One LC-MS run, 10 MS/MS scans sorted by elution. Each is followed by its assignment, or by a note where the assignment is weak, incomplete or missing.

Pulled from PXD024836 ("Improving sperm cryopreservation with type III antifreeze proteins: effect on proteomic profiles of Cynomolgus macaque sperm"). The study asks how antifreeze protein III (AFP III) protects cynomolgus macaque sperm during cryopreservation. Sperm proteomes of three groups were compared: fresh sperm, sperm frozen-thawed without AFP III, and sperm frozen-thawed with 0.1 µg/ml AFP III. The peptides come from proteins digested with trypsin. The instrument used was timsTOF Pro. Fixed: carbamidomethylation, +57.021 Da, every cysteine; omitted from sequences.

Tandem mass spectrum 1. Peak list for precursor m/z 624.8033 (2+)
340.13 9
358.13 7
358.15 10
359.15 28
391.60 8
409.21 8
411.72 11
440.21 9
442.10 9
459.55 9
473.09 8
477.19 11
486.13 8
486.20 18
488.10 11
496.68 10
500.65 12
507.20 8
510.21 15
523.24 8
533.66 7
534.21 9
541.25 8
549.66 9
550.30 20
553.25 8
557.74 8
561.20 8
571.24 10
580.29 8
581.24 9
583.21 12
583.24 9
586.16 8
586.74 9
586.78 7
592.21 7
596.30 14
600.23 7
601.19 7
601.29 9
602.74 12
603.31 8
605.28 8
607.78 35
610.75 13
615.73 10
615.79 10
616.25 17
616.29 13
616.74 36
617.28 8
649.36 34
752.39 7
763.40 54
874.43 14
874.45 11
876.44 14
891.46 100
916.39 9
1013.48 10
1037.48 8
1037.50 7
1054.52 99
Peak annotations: [(550.30, "y4+"), (649.36, "y5+ +V"), (763.40, "y6+ +N"), (891.46, "y7+ +Q"), (1054.52, "y8+ +Y"), (596.30, "y9++ +H"), (358.15, "b3+ +GHY"), (486.20, "b4+ +Q"), (874.45, "y7-NH3+"), (1037.50, "y8-NH3+"), (340.13, "b3-H2O+"), (583.24, "b5-NH3+"), (615.79, "precursor-H2O++"), (616.29, "precursor-NH3++")]
Call: GHYQNVFEVR, 99%
PTMs: none; Formula: C56H81N17O16; Error: -10.1 ppm; Neutral mass: 1247.592 Da; Residues whose order the peaks leave open: F7-R10

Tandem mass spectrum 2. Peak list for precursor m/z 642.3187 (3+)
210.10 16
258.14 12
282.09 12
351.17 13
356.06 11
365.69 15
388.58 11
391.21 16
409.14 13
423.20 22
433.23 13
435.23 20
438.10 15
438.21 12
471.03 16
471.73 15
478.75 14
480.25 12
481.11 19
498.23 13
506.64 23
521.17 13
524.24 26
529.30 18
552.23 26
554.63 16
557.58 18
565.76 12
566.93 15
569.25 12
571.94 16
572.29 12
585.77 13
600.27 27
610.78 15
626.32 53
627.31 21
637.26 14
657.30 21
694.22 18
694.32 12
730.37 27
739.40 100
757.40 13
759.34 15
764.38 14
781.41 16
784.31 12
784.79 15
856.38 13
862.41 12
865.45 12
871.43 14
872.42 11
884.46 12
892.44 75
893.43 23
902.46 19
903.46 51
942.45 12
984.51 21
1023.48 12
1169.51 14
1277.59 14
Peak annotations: [(626.32, "y5+"), (739.40, "y6+ +L"), (902.46, "y7+ +Y"), (764.38, "b7+"), (892.44, "b8+ +Q"), (1023.48, "b9+ +M"), (480.25, "y4-NH3+"), (438.21, "b8-NH3++"), (1169.51, "b10-NH3+")]
Call: LVAHDIDQMYLENHVK, 90%
PTMs: none; Formula: C85H133N23O26S; Error: -8.8 ppm; Neutral mass: 1923.934 Da; Residues whose order the peaks leave open: L1-D7, E12-K16

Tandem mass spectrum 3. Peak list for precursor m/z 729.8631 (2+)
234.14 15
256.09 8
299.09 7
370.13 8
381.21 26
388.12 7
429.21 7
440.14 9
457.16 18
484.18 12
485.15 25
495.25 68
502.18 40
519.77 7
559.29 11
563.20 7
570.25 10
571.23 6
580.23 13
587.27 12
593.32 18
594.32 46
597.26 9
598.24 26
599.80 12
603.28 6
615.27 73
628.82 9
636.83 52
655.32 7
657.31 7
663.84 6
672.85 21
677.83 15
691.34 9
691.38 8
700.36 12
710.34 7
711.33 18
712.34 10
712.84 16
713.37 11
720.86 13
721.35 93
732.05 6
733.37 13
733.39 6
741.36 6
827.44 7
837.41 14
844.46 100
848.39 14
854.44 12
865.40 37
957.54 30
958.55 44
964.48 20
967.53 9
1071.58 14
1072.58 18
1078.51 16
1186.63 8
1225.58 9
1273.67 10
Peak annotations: [(234.14, "y2+ +SK"), (381.21, "y3+ +F"), (495.25, "y4+ +N"), (594.32, "y5+ +V"), (844.46, "y7+ +IH"), (957.54, "y8+ +L"), (1071.58, "y9+ +N"), (593.32, "y10++ +N"), (636.83, "y11++ +S"), (502.18, "b5+"), (615.27, "b6+ +L"), (865.40, "b8+ +IH"), (964.48, "b9+ +V"), (1078.51, "b10+ +N"), (1225.58, "b11+ +F"), (713.37, "y6-H2O+"), (827.44, "y7-NH3+"), (256.09, "b3-H2O+"), (370.13, "b4-H2O+"), (484.18, "b5-H2O+"), (485.15, "b5-NH3+"), (597.26, "b6-H2O+"), (598.24, "b6-NH3+"), (710.34, "b7-H2O+"), (711.33, "b7-NH3+"), (848.39, "b8-NH3+"), (587.27, "a6+"), (837.41, "a8+"), (720.86, "precursor-H2O++"), (721.35, "precursor-NH3++"), (429.21, "internal SNNL"), (1072.58, "y9+ 13C")]
Call: DASNNLIHVNFSK, 99%
PTMs: none; Formula: C63H99N19O21; Error: -10.0 ppm; Neutral mass: 1457.712 Da; Residues whose order the peaks leave open: D1-A2, I7-H8, S12-K13

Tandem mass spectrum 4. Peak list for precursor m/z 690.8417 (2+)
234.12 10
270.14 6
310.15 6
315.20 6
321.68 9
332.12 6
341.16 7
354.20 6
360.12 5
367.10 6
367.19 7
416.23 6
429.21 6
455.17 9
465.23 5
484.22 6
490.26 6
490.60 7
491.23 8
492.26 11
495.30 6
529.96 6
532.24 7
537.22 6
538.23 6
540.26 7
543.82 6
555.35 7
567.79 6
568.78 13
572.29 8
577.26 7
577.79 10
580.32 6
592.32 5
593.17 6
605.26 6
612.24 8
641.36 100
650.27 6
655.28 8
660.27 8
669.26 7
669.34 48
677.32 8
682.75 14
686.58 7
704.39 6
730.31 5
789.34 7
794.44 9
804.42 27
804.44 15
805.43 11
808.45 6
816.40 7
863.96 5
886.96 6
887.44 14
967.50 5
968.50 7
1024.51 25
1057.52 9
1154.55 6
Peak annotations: [(641.36, "y6+"), (804.44, "y7+ +Y"), (967.50, "y8+ +Y"), (1024.51, "y9+ +G"), (577.26, "b5+")]
Call: DLQGYYPGQLAR, 90%
PTMs: none; Formula: C62H93N17O19; Error: -10.5 ppm; Neutral mass: 1379.669 Da; Residues whose order the peaks leave open: D1-Q3, P7-R12

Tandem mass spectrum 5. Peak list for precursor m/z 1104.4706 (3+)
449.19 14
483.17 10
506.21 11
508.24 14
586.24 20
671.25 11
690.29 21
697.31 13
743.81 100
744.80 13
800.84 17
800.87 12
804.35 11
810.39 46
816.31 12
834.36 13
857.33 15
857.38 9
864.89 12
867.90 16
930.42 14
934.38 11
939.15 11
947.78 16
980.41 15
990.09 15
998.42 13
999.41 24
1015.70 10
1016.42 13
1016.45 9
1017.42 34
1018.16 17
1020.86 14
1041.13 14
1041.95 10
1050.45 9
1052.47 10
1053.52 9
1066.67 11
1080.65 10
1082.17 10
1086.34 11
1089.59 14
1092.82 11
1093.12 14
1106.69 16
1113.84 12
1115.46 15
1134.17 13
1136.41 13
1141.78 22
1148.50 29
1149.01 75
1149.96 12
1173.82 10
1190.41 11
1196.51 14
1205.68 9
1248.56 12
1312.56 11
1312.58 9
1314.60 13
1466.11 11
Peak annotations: [(449.19, "y3+ +NCR"), (506.21, "y4+ +G"), (690.29, "y6+ +PS"), (804.35, "y7+ +N"), (743.81, "y13++"), (1050.45, "y18++"), (1148.50, "y20++ +PV"), (1248.56, "y22++ +SL"), (1312.58, "y23++ +Q"), (816.31, "b7+"), (1016.45, "b9+ +SL"), (586.24, "y10-H2O++"), (1041.95, "y18-NH3++"), (1196.51, "y21-NH3++"), (998.42, "b9-H2O+"), (999.41, "b9-NH3+"), (697.31, "internal PVDEQQ"), (1149.01, "y20++ 13C")]
Call: DIDPSCQSLPVDEQQIPAEQQENPSGNCR, 90%
PTMs: only the fixed ones; Formula: C133H211N41O54S2; Error: -17.1 ppm; Neutral mass: 3310.390 Da; Residues whose order the peaks leave open: D1-C6, S8-L9, P10-V11, D12-I16, P17-E22, P24-S25, N27-R29

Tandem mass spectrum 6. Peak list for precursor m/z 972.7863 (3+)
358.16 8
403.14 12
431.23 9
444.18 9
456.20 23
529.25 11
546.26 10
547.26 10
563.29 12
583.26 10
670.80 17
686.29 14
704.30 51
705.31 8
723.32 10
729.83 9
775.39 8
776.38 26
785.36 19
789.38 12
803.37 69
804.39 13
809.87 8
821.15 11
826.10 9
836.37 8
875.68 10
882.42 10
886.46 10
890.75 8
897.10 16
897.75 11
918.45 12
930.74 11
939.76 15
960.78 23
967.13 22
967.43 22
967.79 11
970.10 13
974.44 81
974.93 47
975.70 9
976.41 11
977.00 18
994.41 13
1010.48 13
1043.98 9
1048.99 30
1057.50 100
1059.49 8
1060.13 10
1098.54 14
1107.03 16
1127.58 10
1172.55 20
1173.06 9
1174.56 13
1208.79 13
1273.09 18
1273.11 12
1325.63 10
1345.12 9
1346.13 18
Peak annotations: [(431.23, "y3+ +FHK"), (546.26, "y4+ +D"), (1057.50, "y19++"), (1107.03, "y20++ +V"), (939.76, "y26+++"), (704.30, "b7+"), (803.37, "b8+ +V"), (789.38, "b15++"), (729.83, "y13-H2O++"), (456.20, "b5-H2O+"), (686.29, "b7-H2O+"), (785.36, "b8-H2O+")]
Call: VEGSTTEVPEGLQLHTVGCGTAFDFHK, 60%
Neutral mass: 2915.337 Da

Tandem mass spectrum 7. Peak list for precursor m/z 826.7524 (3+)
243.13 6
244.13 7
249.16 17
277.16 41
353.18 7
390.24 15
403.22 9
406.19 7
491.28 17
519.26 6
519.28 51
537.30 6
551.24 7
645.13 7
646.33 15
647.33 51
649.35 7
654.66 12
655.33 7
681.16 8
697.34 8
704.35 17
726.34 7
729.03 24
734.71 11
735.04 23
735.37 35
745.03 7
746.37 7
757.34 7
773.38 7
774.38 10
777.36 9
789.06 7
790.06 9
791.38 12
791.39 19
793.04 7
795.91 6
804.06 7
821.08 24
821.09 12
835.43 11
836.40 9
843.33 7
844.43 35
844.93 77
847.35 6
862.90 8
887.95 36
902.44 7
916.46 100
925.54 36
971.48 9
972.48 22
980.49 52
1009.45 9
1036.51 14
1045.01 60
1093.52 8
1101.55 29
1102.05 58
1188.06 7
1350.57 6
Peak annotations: [(925.54, "y8+"), (646.33, "y11++ +DNH"), (795.91, "y14++ +EAV"), (844.43, "y15++ +P"), (887.95, "y16++ +S"), (916.46, "y17++ +G"), (980.49, "y18++ +Q"), (1045.01, "y19++ +E"), (1101.55, "y20++ +L"), (789.06, "y21+++ +Y"), (277.16, "b2+ +LY"), (390.24, "b3+ +L"), (519.28, "b4+ +E"), (647.33, "b5+ +Q"), (704.35, "b6+ +G"), (791.39, "b7+ +S"), (777.36, "b14++"), (835.43, "y15-H2O++"), (971.48, "y18-H2O++"), (1036.51, "y19-NH3++"), (773.38, "b7-H2O+"), (249.16, "a2+"), (821.08, "precursor-NH3+++"), (243.13, "internal LE"), (406.19, "internal YLE"), (1102.05, "y20++ 13C")]
Call: LYLEQGSPEAVDNHPLALQLDR, 90%
PTMs: none; Formula: C109H172N30O36; Error: -7.9 ppm; Neutral mass: 2477.235 Da; Residues whose order the peaks leave open: E9-V11, D12-H14, P15-R22

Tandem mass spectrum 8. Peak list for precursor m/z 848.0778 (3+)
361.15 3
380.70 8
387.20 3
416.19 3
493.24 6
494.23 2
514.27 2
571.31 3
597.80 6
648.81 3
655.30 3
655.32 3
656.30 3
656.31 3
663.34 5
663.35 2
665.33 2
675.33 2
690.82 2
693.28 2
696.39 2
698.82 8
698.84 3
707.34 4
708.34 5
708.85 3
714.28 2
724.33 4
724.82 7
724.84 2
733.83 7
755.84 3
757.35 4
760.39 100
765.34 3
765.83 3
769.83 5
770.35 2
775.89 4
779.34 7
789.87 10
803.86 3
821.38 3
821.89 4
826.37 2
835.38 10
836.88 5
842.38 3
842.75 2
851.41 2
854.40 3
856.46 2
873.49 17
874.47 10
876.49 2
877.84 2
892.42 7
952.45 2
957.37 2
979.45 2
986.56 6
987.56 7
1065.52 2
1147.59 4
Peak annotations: [(493.24, "y5+"), (663.35, "y7+ +GL"), (760.39, "y8+ +P"), (380.70, "y8++"), (873.49, "y9+ +L"), (986.56, "y10+ +L"), (416.19, "b4+"), (851.41, "b9+"), (952.45, "b10+ +T"), (1065.52, "b11+ +L"), (597.80, "b12++ +E"), (655.32, "b13++ +D"), (698.82, "b14++ +S"), (835.38, "b16++ +CL"), (856.46, "y9-NH3+"), (769.83, "b15-H2O++"), (826.37, "b16-H2O++"), (361.15, "internal SCL"), (387.20, "internal CLL")]
Call: VGVCALHGGTLEDSCLLPGLAMSGK, 90%
PTMs: only the fixed ones; Formula: C107H180N30O35S3; Error: -10.8 ppm; Neutral mass: 2541.212 Da; Residues whose order the peaks leave open: V1-C4, A5-G9, G19-L20, A21-K25

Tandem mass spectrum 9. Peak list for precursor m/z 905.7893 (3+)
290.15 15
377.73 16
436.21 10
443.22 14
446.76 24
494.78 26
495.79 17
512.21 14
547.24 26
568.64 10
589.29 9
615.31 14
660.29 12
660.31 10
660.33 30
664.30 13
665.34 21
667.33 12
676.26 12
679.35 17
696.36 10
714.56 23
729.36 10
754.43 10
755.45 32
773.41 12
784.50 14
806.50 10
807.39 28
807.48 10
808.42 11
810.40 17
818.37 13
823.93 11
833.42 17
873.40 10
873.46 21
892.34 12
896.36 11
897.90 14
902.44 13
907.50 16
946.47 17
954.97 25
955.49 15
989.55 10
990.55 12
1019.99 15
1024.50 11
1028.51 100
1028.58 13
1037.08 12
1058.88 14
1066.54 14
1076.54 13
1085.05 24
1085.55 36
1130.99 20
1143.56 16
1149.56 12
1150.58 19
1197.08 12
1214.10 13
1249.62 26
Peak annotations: [(754.43, "y7+"), (377.73, "y7++"), (494.78, "y9++ +PH"), (873.46, "y16++"), (954.97, "y17++ +Y"), (1028.51, "y18++ +F"), (1085.05, "y19++ +I"), (290.15, "b3+ +AFA"), (547.24, "b5+ +EQ"), (660.33, "b6+ +I"), (807.39, "b7+ +F"), (946.47, "y17-NH3++"), (1019.99, "y18-NH3++"), (1076.54, "y19-NH3++"), (1085.55, "y19++ 13C")]
Call: AFAEQIFYTGFIHSDPHPGNVLVR, 90%
PTMs: none; Formula: C127H183N33O34; Error: -5.3 ppm; Neutral mass: 2714.346 Da; Residues whose order the peaks leave open: A1-A3, E4-Q5, T9-D15, P16-H17, P18-R24

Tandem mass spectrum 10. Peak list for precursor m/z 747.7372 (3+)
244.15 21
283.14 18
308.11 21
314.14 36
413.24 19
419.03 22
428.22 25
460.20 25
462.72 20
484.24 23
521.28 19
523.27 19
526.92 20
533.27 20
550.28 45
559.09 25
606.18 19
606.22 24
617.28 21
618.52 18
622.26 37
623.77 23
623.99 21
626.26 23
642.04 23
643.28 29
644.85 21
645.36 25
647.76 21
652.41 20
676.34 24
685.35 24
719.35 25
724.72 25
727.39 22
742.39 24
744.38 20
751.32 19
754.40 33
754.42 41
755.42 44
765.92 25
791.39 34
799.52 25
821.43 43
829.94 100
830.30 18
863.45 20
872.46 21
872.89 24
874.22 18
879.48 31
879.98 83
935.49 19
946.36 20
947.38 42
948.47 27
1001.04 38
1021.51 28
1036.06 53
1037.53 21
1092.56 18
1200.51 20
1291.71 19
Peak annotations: [(754.42, "y6+"), (644.85, "y11++"), (765.92, "y13++ +IE"), (829.94, "y14++ +Q"), (879.48, "y15++ +V"), (1036.06, "y18++ +ANQ"), (484.24, "b5+"), (744.38, "b14++"), (821.43, "y14-NH3++"), (935.49, "b9-H2O+"), (314.14, "internal ANQ"), (645.36, "y11++ 13C")]
Call: AVANQVQIEGLINHPPWNLK, 90%
PTMs: none; Formula: C102H161N29O28; Error: -7.5 ppm; Neutral mass: 2240.190 Da; Residues whose order the peaks leave open: A1-V2, A3-Q5, I8-E9, G10-H14, P15-K20